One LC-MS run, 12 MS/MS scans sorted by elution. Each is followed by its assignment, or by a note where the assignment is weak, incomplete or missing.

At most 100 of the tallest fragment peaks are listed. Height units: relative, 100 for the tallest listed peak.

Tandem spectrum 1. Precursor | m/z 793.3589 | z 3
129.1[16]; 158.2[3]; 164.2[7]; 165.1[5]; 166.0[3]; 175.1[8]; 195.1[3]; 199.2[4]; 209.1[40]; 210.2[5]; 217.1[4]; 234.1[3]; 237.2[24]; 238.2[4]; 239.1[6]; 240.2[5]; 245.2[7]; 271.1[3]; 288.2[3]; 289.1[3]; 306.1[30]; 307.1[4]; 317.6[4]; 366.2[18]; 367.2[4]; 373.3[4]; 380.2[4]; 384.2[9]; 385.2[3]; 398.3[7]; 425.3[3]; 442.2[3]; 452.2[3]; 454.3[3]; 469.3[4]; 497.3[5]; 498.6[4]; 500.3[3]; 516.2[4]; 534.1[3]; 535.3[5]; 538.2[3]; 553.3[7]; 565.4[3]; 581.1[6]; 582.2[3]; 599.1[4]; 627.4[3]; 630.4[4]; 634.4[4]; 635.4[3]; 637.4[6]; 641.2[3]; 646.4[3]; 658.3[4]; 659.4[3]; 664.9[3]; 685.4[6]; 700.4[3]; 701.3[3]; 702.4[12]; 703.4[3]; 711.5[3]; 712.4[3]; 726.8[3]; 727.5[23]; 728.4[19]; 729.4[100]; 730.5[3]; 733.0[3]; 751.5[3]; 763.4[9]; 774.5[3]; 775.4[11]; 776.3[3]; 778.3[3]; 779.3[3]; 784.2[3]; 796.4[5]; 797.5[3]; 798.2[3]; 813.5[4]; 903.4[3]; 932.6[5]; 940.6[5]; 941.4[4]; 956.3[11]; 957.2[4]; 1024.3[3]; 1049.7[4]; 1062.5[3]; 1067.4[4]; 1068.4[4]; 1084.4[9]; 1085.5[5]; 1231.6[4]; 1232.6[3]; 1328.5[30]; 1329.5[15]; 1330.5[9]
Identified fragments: 175.1: y1 +R, 306.1: y2 +M, 796.4: y6, 956.3: y7 +C[+57.0215], 1084.4: y8 +Q, 1328.5: y10 +PF, 664.9: y10^2, 237.2: b2 +HV, 384.2: b3 +F, 497.3: b4 +I, 634.4: b5 +H, 1049.7: b9, 711.5: b12^2 +PFQ, 778.3: y6-H2O, 366.2: b3-H2O, 775.4: b7-NH3, 903.4: b8-H2O, 702.4: b12-H2O^2, 209.1: a2, 367.2: b3-H2O iso1, 385.2: b3 iso1, 776.3: b7-NH3 iso1, 797.5: y6 iso1, 957.2: y7 iso1, 1085.5: y8 iso1, 1329.5: y10 iso1
ID: HVFIHTGEKPFQC[+57.0215]SQC[+57.0215]DMR isolated at M+1
How sure: very high, 99%

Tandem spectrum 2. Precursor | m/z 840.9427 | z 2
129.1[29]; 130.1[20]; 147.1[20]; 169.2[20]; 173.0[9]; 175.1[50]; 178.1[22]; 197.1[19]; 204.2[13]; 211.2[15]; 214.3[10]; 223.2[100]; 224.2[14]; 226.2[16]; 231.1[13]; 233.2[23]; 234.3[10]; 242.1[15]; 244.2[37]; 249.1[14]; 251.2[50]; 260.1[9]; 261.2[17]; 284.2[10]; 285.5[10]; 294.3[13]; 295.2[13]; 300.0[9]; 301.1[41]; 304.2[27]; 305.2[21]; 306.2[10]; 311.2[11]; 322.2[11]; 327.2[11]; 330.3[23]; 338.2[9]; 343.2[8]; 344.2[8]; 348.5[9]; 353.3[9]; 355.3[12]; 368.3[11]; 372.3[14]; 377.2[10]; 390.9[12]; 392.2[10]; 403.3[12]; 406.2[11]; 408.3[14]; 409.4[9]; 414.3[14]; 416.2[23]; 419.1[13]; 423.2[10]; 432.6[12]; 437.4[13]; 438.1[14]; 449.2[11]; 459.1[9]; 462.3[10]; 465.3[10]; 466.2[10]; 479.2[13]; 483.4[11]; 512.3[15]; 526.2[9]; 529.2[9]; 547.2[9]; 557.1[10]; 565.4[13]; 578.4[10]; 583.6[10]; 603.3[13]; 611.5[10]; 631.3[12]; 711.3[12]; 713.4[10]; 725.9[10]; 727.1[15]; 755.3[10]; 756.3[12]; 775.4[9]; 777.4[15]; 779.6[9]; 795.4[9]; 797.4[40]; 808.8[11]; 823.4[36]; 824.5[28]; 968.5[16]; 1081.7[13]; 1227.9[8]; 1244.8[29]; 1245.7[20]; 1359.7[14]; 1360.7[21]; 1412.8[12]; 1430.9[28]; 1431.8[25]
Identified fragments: 175.1: y1 +R, 583.6: y5, 711.3: y6 +Q, 968.5: y9 +SGI, 1081.7: y10 +I, 1244.8: y11 +Y, 1359.7: y12 +N[+0.9840], 1430.9: y13 +A, 251.2: b2 +HI, 322.2: b3 +A, 437.4: b4 +N[+0.9840], 713.4: b6 +YI, 565.4: y5-H2O, 233.2: b2-H2O, 304.2: b3-H2O, 223.2: a2, 294.3: a3 or y2-H2O, 1245.7: y11 iso1, 1431.8: y13 iso1
ID: HIAN[+0.9840]YISGIQTIGHR
How sure: very high, 99%
Mass error: -2.1 ppm

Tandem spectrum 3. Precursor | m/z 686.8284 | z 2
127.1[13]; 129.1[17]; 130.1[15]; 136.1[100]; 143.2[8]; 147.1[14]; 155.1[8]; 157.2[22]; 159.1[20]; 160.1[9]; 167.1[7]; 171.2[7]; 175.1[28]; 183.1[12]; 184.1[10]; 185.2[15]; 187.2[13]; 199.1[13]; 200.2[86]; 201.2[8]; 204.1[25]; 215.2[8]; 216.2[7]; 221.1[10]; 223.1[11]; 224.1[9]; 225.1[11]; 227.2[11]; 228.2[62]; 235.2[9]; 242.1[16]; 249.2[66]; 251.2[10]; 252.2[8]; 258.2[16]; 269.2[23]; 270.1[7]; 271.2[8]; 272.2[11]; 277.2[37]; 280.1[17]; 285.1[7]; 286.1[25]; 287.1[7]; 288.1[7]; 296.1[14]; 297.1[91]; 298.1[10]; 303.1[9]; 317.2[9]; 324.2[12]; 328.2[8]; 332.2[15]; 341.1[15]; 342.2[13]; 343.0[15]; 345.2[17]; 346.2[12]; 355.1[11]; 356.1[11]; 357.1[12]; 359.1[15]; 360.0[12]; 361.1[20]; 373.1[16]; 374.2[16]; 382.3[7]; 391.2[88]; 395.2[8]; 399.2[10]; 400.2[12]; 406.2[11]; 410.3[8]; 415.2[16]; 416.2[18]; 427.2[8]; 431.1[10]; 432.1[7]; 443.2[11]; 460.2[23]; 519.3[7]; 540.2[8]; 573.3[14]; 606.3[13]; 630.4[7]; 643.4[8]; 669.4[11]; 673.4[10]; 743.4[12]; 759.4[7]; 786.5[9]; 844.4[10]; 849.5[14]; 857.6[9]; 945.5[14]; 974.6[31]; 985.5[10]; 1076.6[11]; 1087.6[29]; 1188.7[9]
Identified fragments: 147.1: y1 +K, 204.1: y2 +G, 406.2: y4 +SD, 519.3: y5 +I, 606.3: y6 +S, 743.4: y7 +H, 844.4: y8 +T, 945.5: y9 +T, 1188.7: y11 +GW, 643.4: y12^2 +P, 185.2: b2 +SP, 242.1: b3 +G, 630.4: b6 +WTT, 129.1: y1-H2O, 187.2: y2-NH3, 167.1: b2-H2O, 410.3: b4-H2O, 157.2: a2, 400.2: a4, 159.1: immonium W
ID: SPGWTTHSISDGK
How sure: high, 90%
Mass error: +0.3 ppm | Peptide ends: one end was not made by the enzyme

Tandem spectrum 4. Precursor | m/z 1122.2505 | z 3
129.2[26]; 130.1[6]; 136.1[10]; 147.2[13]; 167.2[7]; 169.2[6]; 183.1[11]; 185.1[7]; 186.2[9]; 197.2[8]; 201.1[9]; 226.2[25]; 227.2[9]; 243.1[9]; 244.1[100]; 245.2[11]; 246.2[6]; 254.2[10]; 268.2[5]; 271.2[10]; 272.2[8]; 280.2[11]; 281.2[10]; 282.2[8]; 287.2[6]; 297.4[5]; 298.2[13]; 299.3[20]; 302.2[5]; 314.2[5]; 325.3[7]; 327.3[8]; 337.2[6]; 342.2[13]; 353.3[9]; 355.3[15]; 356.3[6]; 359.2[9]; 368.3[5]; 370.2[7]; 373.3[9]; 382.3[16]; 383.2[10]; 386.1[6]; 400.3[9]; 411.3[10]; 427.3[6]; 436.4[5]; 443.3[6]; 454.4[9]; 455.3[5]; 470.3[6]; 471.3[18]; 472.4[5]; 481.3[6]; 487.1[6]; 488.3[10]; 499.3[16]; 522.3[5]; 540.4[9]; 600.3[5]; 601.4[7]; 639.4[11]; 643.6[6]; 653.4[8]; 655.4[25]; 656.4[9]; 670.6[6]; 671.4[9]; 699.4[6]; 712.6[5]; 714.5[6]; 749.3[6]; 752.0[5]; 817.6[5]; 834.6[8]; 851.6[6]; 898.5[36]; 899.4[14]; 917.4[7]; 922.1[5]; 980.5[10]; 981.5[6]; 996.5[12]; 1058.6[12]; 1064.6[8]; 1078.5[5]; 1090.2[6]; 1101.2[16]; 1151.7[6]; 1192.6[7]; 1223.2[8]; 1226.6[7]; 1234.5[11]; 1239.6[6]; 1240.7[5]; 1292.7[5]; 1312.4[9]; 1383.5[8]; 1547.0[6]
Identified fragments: 147.2: y1 +K, 244.1: y2 +P, 359.2: y3 +D, 488.3: y4 +E, 601.4: y5 +L, 714.5: y6 +L, 898.5: y8 +PS, 1239.6: y11 +PED, 1383.5: y25^2, 186.2: b2 +KG, 299.3: b3 +I, 400.3: b4 +T, 499.3: b5 +V, 600.3: b6 +T, 671.4: b7 +A, 834.6: b8 +Y, 1234.5: b23^2, 129.2: y1-H2O, 226.2: y2-H2O, 342.2: y3-NH3, 470.3: y4-H2O, 996.5: y9-NH3, 169.2: b2-NH3, 382.3: b4-H2O, 481.3: b5-H2O, 653.4: b7-H2O, 271.2: a3, 471.3: a5, 136.1: immonium Y, 899.4: y8 iso1, 1240.7: y11 iso1
ID: KGITVTAYSPLGSPDRPWAKPEDPSLLEDPK
How sure: very high, 99%
Mass error: -1.6 ppm | Peptide ends: one end was not made by the enzyme

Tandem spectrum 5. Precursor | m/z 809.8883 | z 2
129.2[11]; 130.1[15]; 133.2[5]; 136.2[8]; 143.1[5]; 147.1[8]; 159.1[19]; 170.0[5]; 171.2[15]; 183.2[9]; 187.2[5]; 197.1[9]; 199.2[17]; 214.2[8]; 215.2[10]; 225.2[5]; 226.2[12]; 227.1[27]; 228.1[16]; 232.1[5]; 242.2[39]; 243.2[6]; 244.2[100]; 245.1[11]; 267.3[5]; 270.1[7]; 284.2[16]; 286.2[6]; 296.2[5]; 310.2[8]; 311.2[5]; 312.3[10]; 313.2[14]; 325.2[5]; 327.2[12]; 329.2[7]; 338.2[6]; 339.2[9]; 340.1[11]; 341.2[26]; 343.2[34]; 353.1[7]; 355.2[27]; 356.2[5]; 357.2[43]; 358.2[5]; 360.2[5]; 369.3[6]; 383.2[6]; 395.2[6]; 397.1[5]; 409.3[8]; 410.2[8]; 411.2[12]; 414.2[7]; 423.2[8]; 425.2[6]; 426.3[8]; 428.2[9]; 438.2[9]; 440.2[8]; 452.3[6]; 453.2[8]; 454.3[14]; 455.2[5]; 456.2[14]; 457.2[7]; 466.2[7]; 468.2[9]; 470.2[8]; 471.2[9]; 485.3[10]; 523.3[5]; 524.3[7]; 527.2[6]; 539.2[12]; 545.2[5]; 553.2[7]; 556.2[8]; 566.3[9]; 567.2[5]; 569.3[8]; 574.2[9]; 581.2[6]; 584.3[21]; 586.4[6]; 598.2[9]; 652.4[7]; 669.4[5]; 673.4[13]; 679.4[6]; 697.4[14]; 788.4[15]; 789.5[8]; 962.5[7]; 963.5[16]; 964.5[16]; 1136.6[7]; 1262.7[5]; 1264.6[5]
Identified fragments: 147.1: y1 +K, 244.2: y2 +P, 574.2: y5 +GC[+57.0215]I, 673.4: y6 +V, 788.4: y7 +N[+0.9840], 524.3: y9^2 +C[+57.0215]V, 414.2: b4, 471.2: b5 +G, 129.2: y1-H2O, 130.1: y1-NH3, 556.2: y5-H2O, 339.2: b3-H2O, 453.2: b5-H2O, 329.2: a3, 226.2: y2-H2O or b2-H2O, 227.1: y2-NH3 or b2-NH3, 340.1: y3-NH3 or b3-NH3, 357.2: b3 or y3, 789.5: y7 iso1
ID: WGLGGTC[+57.0215]VN[+0.9840]VGC[+57.0215]IPK
How sure: high, 95%
Mass error: -1.4 ppm

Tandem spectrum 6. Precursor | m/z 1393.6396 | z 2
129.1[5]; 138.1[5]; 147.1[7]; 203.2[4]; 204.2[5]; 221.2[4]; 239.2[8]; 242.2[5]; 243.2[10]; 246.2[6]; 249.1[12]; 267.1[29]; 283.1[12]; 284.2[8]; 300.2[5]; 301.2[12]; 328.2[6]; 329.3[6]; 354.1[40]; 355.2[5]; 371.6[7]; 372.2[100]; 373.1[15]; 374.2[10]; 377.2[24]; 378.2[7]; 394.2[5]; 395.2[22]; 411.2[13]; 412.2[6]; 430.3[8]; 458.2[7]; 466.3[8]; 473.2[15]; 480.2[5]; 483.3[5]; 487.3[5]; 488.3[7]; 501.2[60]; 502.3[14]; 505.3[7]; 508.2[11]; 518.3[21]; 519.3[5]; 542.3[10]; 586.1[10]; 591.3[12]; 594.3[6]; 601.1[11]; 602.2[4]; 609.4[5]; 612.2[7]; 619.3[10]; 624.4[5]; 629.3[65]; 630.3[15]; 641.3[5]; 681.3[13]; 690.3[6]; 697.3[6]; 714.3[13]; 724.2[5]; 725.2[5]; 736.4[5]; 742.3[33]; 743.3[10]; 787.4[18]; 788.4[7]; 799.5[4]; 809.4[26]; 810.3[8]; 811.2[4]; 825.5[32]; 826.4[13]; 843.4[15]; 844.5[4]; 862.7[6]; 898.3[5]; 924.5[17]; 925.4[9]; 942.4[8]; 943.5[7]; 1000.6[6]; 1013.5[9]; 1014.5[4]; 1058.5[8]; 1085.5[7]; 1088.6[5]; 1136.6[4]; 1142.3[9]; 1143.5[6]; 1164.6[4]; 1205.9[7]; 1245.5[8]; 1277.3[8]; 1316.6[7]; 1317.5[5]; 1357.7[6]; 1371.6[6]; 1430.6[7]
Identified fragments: 147.1: y1 +K, 246.2: y2 +V, 377.2: y3 +M, 505.3: y4 +Q, 619.3: y5 +N, 690.3: y6 +A, 787.4: y7 +P, 1085.5: y9 +FE[+21.9819], 1245.5: y10 +C[+57.0215], 1316.6: y11 +A, 1430.6: y12 +N, 372.2: b3 +AYH, 501.2: b4 +E, 629.3: b5 +Q, 742.3: b6 +L, 843.4: b7 +T, 942.4: b8 +V, 1013.5: b9 +A, 129.1: y1-H2O, 487.3: y4-H2O, 488.3: y4-NH3, 354.1: b3-H2O, 483.3: b4-H2O, 612.2: b5-NH3, 725.2: b6-NH3, 825.5: b7-H2O, 924.5: b8-H2O, 473.2: a4, 714.3: a6, 373.1: b3 iso1, 378.2: y3 iso1, 502.3: b4 iso1, 630.3: b5 iso1, 743.3: b6 iso1, 788.4: y7 iso1, 844.5: b7 iso1, 1014.5: b9 iso1, 1317.5: y11 iso1
ID: AYHEQLTVAEITNAC[+57.0215]FEPANQMVK plus a sodium ion in place of a proton (+21.982 Da), site not determined
How sure: high, 90%

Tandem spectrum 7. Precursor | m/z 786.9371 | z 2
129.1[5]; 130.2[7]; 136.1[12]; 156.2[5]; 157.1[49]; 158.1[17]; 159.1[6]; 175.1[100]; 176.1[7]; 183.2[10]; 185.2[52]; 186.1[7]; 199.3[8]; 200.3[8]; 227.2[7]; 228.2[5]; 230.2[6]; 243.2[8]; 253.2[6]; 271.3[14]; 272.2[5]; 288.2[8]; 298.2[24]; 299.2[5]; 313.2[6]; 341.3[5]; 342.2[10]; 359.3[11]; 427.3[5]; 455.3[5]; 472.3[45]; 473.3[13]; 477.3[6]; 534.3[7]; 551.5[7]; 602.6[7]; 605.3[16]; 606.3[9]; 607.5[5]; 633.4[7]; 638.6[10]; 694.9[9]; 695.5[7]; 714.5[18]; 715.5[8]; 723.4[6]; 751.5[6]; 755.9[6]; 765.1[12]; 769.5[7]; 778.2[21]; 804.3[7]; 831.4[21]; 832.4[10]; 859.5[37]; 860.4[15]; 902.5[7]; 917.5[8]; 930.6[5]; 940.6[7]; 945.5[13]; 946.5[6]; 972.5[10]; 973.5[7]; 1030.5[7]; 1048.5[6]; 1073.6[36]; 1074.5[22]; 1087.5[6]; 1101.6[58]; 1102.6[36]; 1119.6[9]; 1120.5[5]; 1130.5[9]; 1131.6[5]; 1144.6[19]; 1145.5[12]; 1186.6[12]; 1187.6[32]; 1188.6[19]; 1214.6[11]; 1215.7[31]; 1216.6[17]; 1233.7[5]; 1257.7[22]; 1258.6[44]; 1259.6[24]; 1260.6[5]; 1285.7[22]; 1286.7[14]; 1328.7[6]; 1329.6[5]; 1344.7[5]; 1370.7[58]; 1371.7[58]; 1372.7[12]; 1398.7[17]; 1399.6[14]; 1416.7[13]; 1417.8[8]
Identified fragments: -
ID: no reliable match

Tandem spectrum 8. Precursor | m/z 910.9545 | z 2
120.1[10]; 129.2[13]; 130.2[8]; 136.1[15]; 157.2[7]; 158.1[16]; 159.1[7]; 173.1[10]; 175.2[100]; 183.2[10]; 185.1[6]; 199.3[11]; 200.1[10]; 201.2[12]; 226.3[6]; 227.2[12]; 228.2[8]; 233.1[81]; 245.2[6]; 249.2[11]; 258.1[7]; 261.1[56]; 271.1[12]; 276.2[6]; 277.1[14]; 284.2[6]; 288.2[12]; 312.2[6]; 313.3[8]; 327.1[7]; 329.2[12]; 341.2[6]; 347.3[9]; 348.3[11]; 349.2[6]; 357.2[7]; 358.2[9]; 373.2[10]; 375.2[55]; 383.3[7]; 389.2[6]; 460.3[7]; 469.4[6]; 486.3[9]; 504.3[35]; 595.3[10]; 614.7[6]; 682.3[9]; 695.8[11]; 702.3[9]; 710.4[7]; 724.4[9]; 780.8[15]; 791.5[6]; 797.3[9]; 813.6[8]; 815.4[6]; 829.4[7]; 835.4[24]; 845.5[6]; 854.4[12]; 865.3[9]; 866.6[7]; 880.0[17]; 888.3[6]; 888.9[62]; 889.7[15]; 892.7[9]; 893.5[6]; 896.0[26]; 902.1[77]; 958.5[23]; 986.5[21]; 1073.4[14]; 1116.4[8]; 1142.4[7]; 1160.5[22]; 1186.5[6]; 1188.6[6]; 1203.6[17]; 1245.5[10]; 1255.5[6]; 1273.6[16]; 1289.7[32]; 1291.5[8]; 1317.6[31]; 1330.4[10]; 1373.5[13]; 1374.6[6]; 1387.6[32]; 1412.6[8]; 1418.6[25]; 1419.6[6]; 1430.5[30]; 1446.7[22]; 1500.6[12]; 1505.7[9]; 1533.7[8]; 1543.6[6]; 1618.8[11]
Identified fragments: 175.2: y1 +R, 288.2: y2 +L, 375.2: y3 +S, 504.3: y4 +E, 695.8: y12^2, 724.4: y13^2 +G, 780.8: y14^2 +I, 854.4: y15^2 +F, 261.1: b2 +LF, 1188.6: b11, 1317.6: b12 +E, 1446.7: b13 +E, 1533.7: b14 +S, 157.2: y1-H2O, 158.1: y1-NH3, 271.1: y2-NH3, 358.2: y3-NH3, 486.3: y4-H2O, 1116.4: y9-NH3, 1543.6: y14-NH3, 845.5: y15-H2O^2, 233.1: a2, 460.3: a5, 958.5: a9, 1289.7: a12, 1505.7: a14, 1618.8: a15, 835.4: y7 or b8, 986.5: y8 or b9, 902.1: precursor-H2O^2, 120.1: immonium F
ID: LFIGGLSFETTEESLR with a sodium ion in place of a proton (+21.982 Da) (unlocalised)
How sure: high, 90%

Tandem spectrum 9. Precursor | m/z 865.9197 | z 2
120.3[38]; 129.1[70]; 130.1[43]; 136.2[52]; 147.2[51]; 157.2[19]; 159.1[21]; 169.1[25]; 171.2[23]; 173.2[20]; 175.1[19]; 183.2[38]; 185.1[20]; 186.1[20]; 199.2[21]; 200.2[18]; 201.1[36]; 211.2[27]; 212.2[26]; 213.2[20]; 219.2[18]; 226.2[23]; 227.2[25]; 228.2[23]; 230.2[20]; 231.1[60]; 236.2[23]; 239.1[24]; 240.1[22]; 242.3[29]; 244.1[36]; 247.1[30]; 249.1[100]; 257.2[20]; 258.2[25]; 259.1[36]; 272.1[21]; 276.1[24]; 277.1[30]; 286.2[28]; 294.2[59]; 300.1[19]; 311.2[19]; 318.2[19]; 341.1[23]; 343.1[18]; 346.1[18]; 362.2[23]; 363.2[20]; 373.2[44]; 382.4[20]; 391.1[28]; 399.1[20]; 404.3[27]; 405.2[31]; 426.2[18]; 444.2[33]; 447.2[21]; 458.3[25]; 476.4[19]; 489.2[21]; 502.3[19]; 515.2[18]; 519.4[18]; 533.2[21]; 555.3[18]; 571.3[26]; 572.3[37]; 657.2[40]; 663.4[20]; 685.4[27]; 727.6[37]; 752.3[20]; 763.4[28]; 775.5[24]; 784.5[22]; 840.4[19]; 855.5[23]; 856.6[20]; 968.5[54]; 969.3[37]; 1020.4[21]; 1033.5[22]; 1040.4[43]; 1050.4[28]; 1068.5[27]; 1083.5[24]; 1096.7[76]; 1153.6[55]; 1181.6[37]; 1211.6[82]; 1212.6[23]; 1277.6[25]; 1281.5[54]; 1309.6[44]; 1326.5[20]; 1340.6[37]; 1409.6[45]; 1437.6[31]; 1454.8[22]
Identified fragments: -
ID: no confident match

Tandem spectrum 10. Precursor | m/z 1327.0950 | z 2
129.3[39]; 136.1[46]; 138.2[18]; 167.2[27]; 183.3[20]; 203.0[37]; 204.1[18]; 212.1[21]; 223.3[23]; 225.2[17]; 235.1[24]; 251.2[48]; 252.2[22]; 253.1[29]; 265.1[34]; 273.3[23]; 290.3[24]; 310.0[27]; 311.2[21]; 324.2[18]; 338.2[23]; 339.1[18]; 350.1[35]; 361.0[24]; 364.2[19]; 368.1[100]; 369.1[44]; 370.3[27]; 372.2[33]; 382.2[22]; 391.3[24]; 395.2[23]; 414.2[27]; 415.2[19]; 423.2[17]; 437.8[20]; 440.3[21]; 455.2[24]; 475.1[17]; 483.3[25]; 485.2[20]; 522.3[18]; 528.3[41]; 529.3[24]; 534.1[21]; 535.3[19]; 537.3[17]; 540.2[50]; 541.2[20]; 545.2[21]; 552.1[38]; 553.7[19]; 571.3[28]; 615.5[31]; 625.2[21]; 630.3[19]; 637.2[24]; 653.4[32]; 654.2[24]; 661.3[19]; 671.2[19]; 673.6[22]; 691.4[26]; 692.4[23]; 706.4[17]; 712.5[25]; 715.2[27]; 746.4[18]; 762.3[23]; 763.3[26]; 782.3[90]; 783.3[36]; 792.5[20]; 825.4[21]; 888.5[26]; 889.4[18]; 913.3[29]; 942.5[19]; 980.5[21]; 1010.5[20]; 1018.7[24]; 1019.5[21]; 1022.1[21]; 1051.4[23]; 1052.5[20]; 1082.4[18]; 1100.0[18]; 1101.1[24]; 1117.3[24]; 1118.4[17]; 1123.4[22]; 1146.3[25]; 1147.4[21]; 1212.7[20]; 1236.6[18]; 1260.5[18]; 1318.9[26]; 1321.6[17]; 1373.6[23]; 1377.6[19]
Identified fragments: 391.3: y3 +LMK, 528.3: y4 +H, 691.4: y5 +Y, 762.3: y6 +A, 1051.4: y8 +C[+57.0215]E, 368.1: b3 +MVH, 483.3: b4 +N[+0.9840], 540.2: b5 +G, 653.4: b6 +I, 782.3: b7 +E, 1117.3: b10 +YGD, 350.1: b3-H2O, 522.3: b5-H2O, 203.0: a2, 455.2: a4, 136.1: immonium Y, 541.2: b5 iso1, 783.3: b7 iso1, 1118.4: b10 iso1
ID: MVHN[+0.9840]GIEYGDMQLIC[+57.0215]EAYHLMK
How sure: very high, 98%
Mass error: -3.4 ppm

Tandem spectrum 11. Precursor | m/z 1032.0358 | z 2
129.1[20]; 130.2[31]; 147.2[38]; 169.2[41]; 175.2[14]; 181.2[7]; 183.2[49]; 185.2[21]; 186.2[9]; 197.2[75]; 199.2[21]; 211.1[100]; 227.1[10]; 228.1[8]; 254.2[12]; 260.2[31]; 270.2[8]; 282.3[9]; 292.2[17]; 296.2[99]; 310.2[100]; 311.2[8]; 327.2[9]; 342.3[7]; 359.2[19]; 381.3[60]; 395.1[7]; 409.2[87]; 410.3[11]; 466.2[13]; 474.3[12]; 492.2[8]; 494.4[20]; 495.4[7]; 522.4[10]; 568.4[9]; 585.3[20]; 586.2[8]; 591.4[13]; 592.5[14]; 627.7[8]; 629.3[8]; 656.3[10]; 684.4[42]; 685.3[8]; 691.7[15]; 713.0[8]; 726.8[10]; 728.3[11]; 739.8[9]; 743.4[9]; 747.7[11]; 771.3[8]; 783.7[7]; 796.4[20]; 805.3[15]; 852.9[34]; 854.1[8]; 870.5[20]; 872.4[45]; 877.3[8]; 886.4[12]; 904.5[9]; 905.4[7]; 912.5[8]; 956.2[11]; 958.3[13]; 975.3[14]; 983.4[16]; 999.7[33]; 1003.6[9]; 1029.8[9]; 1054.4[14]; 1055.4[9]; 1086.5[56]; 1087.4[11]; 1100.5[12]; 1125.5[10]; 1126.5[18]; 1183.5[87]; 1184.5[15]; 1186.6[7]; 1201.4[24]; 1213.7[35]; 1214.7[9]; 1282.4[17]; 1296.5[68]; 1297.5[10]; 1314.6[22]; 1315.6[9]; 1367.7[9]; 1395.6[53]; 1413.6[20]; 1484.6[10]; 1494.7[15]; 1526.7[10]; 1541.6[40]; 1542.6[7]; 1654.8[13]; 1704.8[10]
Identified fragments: 147.2: y1 +K, 260.2: y2 +I, 359.2: y3 +V, 474.3: y4 +D, 1086.5: y9, 1201.4: y10 +D, 1314.6: y11 +L, 1484.6: y13 +GL, 1541.6: y14 +G, 771.3: y14^2, 1654.8: y15 +I, 211.1: b2 +LP, 310.2: b3 +V, 409.2: b4 +V, 522.4: b5 +I, 1213.7: b12, 1704.8: b16, 129.1: y1-H2O, 342.3: y3-NH3, 585.3: y5-H2O, 292.2: b3-H2O, 183.2: a2, 282.3: a3, 381.3: a4, 494.4: a5, 410.3: b4 iso1, 1087.4: y9 iso1, 1214.7: b12 iso1, 1315.6: y11 iso1, 1542.6: y14 iso1
ID: LPVVIGGLLDVDC[+57.0215]SEDVIK with a sodium ion in place of a proton (+21.982 Da); the site is not settled
How sure: high, 90%

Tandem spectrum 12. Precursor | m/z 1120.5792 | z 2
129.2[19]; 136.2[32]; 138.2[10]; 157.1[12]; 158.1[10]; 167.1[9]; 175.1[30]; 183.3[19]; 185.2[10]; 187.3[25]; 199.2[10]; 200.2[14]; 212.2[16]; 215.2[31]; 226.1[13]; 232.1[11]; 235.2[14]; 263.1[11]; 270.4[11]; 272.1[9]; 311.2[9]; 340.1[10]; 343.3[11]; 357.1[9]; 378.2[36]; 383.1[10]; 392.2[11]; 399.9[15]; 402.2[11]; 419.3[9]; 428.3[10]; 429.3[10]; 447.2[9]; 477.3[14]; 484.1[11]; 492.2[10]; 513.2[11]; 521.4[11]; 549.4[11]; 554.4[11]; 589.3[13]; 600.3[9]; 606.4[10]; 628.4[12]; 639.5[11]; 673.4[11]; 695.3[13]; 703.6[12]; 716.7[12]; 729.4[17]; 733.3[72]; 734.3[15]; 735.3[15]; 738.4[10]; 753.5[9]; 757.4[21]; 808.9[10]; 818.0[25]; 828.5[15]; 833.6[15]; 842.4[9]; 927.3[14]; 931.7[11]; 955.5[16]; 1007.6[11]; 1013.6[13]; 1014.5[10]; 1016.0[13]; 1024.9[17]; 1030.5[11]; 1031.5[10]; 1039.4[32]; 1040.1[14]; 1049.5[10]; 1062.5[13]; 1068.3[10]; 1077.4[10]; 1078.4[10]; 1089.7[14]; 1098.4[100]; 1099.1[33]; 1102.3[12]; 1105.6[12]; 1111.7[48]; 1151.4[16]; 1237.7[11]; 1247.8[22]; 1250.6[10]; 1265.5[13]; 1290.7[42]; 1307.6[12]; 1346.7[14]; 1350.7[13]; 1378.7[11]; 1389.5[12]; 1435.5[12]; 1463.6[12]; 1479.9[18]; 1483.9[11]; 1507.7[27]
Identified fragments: -
ID: not identified

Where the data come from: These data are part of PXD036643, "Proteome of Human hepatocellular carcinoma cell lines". In terms of species, the sample is from Homo sapiens. Sample details: run type: fraction series; strain: HCCLM3; material: cultured cells; health: hepatocellular carcinoma; medium: DMEM with 10% fetal bovine serum; extract: whole-cell lysate tryptic peptides, high-pH reversed-phase fractionated; fraction: 5. Digest: trypsin. Fragmentation was carried out by HCD, with Q Exactive HF as the instrument. Fragment masses are of low resolution, good to about 0.5 m/z.